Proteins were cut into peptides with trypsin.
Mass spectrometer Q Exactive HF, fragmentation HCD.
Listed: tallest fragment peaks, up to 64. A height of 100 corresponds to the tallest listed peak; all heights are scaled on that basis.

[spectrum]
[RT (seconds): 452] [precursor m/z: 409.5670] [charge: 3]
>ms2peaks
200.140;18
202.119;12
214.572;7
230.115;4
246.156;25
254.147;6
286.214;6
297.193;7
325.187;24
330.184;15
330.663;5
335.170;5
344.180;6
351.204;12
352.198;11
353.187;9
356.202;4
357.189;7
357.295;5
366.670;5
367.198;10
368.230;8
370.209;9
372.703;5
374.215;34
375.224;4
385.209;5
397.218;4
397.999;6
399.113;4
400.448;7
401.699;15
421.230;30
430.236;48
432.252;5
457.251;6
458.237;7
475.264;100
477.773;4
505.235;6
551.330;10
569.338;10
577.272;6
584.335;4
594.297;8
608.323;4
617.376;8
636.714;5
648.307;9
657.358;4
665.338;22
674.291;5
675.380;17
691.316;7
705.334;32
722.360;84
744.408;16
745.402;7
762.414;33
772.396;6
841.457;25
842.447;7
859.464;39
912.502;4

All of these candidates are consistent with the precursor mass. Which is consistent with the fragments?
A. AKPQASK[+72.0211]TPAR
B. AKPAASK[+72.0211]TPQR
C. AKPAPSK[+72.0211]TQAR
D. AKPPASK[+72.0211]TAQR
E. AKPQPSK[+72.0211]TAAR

C: AKPAPSK[+72.0211]TQAR. b and y ions with a match: 3 for A, 6 for B, 10 for C, 6 for D and 3 for E.

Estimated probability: 0.90
Labelled peaks:
y4: 475.264
y7^2: 430.236
y7: 859.464
y3: 374.215
y6: 762.414
y7-H2O^2: 421.230
y7-H2O: 841.457
y2: 246.156
b2: 200.140
y5: 675.380
y6-H2O: 744.408
b4-NH3: 351.204
internal-TQ-CO: 202.119
internal-PSK[+72.0211]-H2O: 367.198
b4: 368.230
y3-NH3: 357.189
y4-NH3: 458.237
y7-NH3: 842.447
b3: 297.193
y4-H2O: 457.251
y6-H2O^2: 372.703
internal-PSK[+72.0211]: 385.209
internal-TQ: 230.115
y3-H2O: 356.202